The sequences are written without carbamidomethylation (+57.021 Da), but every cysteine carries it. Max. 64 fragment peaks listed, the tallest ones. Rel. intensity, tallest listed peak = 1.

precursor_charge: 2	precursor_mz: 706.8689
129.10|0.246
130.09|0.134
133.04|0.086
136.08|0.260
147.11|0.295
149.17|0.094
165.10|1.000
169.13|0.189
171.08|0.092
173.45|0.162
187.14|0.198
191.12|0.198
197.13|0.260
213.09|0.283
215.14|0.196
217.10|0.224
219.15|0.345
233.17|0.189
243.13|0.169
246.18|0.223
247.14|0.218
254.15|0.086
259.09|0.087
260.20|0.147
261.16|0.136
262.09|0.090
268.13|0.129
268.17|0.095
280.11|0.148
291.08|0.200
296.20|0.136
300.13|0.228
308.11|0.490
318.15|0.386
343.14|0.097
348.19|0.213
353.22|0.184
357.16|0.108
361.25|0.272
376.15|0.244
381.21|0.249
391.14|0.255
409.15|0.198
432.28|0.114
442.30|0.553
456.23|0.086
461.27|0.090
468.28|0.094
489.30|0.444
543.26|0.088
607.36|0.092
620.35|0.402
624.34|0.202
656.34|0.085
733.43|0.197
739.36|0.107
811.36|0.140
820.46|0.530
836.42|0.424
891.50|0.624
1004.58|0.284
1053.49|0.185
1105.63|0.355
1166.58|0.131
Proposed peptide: FCTLASLMGATLK
P(correct): 99%
Next best: none in contention
Molecular formula: C62H105N15O18S2 | Theoretical neutral mass: 1411.7203 Da | Error: +2.1 ppm | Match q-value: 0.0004 | Protein: Chaperonin HslO (hslO, D5RF94) | Residues: 43-55 | Species: Fusobacterium nucleatum | Neutral mass: 1411.723 Da | Residues whose order the peaks leave open: F1-C2
Peak identities:
129.10 y1-H2O
130.09 y1-NH3
133.04 immonium C(cam)
147.11 y1
260.20 y2
280.11 a2
308.11 b2
361.25 y3
391.14 b3-H2O
409.15 b3
432.28 y4
489.30 y5
620.35 y6
733.43 y7
820.46 y8
891.50 y9
1004.58 y10
1105.63 y11
Probably co-isolated: KEGFGYELELIPDYLNSK (3+), giving y3 348.19, y4 461.27, y5 624.34, y6 739.36, b7 811.36, y7 836.42, b9 1053.49, b10 1166.58

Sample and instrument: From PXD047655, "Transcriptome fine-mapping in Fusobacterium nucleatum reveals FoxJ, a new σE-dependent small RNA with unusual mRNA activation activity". Organism of origin: Fusobacterium nucleatum subsp. nucleatum ATCC 23726. Recorded for this sample: strain: ATCC 23726; material: cells; genome: NZ_CP028109.1. Proteins were subjected to digestion with trypsin. Instrument used: Orbitrap Fusion. Fragmentation used: HCD.